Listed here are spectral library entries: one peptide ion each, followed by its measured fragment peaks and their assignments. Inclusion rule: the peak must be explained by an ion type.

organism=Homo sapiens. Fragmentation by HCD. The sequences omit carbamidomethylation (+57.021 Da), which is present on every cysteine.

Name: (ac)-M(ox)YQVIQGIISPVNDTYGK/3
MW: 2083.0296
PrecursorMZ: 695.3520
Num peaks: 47
129.102 45 y1-H2O
136.076 183 imm(Y)
157.098 38 int SP-CO
162.058 86 a1
169.134 115 int PV-CO
173.129 57 int IS-CO
185.093 42 int SP
186.088 41 int QG
190.054 999 b1
197.129 46 int PV
201.123 69 int IS
204.135 79 y2
228.135 44 int QV
242.151 84 int IQ
292.130 530 int YQ
299.172 139 int IQG
341.218 60 int QVI
353.117 85 b2
367.196 97 y3
391.199 192 int YQV
398.243 75 int VIQG
412.255 80 int IQGI
426.198 101 int PVND
447.222 487 y8^2+
468.247 142 y4
481.176 314 b3
490.739 233 y9^2+
504.284 48 int YQVI
516.248 52 b4-CH4SO
527.245 37 int PVNDT
552.248 67 a4
580.245 654 b4
583.273 94 y5
693.331 176 b5
697.316 277 y6
796.384 112 y7
814.407 79 b7-CH4SO
875.431 42 y8-H2O
878.410 626 b7
893.438 965 y8
962.464 50 y9-H2O
980.471 856 y9
1093.554 470 y10
1206.634 42 y11
1263.658 140 y12
1374.691 55 y13-NH3
1391.731 46 y13
Est. probability: 99%

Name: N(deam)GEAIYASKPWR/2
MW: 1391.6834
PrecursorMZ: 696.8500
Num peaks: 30
136.076 84 imm(Y)
145.061 51 a2
157.134 20 int AI-CO
173.056 105 b2
175.119 161 y1
185.128 19 int AI
187.072 38 int GE
201.087 67 int EA
216.134 22 int SK
258.109 42 int GEA
284.088 69 b3-H2O
284.140 39 int PW
302.098 174 b3
345.141 53 a4
355.125 95 b4-H2O
373.136 475 b4
454.242 46 y7^2+
458.253 259 y3
468.212 22 b5-H2O
486.222 65 b5
510.785 45 y8^2+
546.304 20 y9^2+
586.347 107 y4
673.382 279 y5
688.343 23 precursor-NH3^2+
727.392 38 y6-NH3
744.414 483 y6
907.479 999 y7
1020.560 276 y8
1091.600 92 y9
Est. probability: 99%

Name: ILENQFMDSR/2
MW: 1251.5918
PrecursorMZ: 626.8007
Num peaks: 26
175.119 82 y1
199.180 736 a2
215.139 66 int LE-CO
226.082 64 int EN-H2O
227.175 339 b2
243.109 49 int NQ
243.134 107 int LE
244.093 24 int EN
245.124 20 y2-NH3
262.150 649 y2
354.140 91 int ENQ-H2O
357.176 14 int LEN
372.151 26 int ENQ
377.177 191 y3
390.177 20 int NQF
508.219 249 y4
655.283 421 y5
765.335 24 y6-H2O
766.316 99 y6-NH3
783.341 159 y6
897.385 632 y7
1008.417 163 y8-H2O
1009.404 152 y8-NH3
1026.429 999 y8
1122.490 28 y9-NH3
1139.513 270 y9
Est. probability: 99%

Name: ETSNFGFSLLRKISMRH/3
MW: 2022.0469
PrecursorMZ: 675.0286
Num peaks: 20
120.081 177 imm(F)
203.103 115 a2
213.088 237 b2-H2O
231.098 79 b2
414.164 368 b4-H2O
520.820 77 y8^2+
561.232 640 b5-H2O
577.358 72 y9^2+
598.337 158 y15^3+
618.252 88 b6-H2O
620.880 289 y10^2+
694.414 175 y11^2+
694.917 218 y11^2+ iso1
722.924 928 y12^2+
723.425 999 y12^2+ iso1
796.461 334 y13^2+
796.959 380 y13^2+ iso1
853.477 107 y14^2+
853.980 142 y14^2+ iso1
897.003 176 y15^2+
Est. probability: 90%